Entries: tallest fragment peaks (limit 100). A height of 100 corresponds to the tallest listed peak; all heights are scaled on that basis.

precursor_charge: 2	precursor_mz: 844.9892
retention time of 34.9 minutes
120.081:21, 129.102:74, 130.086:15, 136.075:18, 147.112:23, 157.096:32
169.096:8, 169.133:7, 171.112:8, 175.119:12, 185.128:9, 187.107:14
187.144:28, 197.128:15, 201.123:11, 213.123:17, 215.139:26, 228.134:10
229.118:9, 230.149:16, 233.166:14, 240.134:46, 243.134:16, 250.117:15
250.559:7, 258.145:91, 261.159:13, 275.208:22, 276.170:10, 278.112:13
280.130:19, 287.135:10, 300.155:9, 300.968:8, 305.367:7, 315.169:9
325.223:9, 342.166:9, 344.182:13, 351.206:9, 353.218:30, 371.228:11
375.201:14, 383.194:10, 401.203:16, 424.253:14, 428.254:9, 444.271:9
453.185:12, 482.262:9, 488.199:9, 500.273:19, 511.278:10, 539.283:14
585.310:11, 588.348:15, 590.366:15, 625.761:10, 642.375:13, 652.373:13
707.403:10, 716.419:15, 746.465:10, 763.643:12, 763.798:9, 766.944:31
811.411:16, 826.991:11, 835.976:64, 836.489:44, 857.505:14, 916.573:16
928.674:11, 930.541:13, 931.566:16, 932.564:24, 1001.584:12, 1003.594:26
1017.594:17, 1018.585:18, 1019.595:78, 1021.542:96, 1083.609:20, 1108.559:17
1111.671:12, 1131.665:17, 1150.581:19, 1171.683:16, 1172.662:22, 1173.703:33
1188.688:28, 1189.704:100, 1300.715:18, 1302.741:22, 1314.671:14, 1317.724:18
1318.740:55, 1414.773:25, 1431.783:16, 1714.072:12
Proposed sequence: unassigned
Neutral mass: 1687.964 Da

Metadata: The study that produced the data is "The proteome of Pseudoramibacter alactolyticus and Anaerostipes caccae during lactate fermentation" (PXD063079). Organisms in this study: Anaerostipes caccae and Pseudoramibacter alactolyticus. Experimental condition: material: cells; time: mid-exponential phase. The enzyme used for digestion was trypsin. Precursors were fragmented using HCD; instrument: Q Exactive.